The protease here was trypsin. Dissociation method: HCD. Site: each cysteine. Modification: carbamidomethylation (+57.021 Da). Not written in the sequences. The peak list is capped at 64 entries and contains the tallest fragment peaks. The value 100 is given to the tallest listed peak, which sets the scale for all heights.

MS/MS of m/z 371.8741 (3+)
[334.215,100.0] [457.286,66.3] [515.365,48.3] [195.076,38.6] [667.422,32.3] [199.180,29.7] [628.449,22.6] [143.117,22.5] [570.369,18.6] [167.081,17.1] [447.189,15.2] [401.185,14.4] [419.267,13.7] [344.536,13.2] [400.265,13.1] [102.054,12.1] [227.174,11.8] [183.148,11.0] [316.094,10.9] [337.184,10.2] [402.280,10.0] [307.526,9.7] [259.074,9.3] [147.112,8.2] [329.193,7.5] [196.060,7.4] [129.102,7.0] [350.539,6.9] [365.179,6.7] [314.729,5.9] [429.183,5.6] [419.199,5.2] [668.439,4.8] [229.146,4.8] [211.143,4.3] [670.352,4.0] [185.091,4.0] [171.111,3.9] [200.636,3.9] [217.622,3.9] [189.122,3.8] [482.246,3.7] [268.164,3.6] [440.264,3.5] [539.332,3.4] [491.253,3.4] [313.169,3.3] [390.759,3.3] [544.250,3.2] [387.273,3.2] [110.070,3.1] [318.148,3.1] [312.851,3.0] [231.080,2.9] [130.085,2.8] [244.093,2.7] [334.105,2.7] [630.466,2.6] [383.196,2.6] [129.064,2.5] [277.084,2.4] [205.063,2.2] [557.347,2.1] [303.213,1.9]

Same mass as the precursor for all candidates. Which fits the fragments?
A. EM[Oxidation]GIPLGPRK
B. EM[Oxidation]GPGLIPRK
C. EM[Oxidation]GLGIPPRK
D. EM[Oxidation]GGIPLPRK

The answer is A, EM[Oxidation]GIPLGPRK.

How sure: 99%
Marked peaks: 102.054 (a1); 129.102 (y1-H2O); 130.085 (y1-NH3); 143.117 (internal-GI-CO); 147.112 (y1); 171.111 (internal-GI); 183.148 (internal-IP-CO); 200.636 (y3++); 205.063 (internal-M[Oxidation]G); 211.143 (internal-IP); 229.146 (y4++); 259.074 (b2-H2O); 268.164 (internal-GIP); 277.084 (b2); 303.213 (y2); 316.094 (b3-H2O); 318.148 (internal-M[Oxidation]GI); 334.105 (b3); 334.215 (y6++); 350.539 (precursor-CH4SO+++); 390.759 (y7++); 400.265 (y3); 419.267 (y8++); 429.183 (b4-H2O); 440.264 (y4-NH3); 447.189 (b4); 457.286 (y4); 570.369 (y5); 667.422 (y6)